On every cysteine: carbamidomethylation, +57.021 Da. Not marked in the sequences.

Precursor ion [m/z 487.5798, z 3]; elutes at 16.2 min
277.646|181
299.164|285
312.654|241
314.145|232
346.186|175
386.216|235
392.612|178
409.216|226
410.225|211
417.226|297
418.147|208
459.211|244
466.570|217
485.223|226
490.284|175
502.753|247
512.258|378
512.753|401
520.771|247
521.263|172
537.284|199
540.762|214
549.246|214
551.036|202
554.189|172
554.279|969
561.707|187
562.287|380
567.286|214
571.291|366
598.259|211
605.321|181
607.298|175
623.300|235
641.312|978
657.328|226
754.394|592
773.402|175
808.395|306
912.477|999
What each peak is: 277.646 (y5++) | 312.654 (y6-NH3++) | 346.186 (y3) | 417.226 (y4) | 512.258 (y10-NH3++) | 520.771 (y10++) | 554.279 (y5) | 562.287 (y11-H2O++) | 571.291 (y11++) | 623.300 (y6-H2O) | 641.312 (y6) | 657.328 (y13++) | 754.394 (y7) | 912.477 (y9)
Ranking:
1) FATTQGTLSHANGR	99%
Modified residues: none | Calculated monoisotopic mass: 1459.7168 Da | Matched intensity: 52% | Bonds covered: 9 of 13 | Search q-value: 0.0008 | Observed mass: 1459.718 Da

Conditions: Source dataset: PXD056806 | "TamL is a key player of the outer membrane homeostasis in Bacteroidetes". This one is from Flavobacterium johnsoniae. Sample conditions: medium: CYE medium. Protein cleavage by trypsin. The peptides were measured on timsTOF Pro.